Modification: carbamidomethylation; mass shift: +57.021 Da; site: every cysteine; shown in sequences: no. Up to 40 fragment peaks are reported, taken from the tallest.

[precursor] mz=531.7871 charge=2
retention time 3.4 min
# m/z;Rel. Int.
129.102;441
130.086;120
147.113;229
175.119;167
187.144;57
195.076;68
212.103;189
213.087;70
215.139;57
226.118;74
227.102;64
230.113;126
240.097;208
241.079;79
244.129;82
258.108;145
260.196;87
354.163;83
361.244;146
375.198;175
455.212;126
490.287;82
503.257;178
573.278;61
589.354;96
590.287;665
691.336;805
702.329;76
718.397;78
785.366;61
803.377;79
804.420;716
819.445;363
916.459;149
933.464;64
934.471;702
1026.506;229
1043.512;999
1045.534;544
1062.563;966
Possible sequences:
1. KDTEVETLK (confidence 99%)
Calculated mass: 1061.5605 Da; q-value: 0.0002; Measured neutral mass: 1061.560 Da
Peak assignments:
parent: 1062.563
y8: 934.471
y1-H2O: 129.102
y7: 819.445
y1: 147.113
b8: 916.459
y3: 361.244
y1-NH3: 130.086
y5: 589.354
y2: 260.196
b2: 244.129
y4: 490.287
b7: 803.377
y6: 718.397
b6: 702.329
b2-H2O: 226.118
b2-NH3: 227.102
b7-H2O: 785.366

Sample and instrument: The data also served to build spectral libraries for DIA and PRM assays of SARS-CoV-2 proteins. The digest was prepared with trypsin. Measured on Orbitrap Fusion Lumos.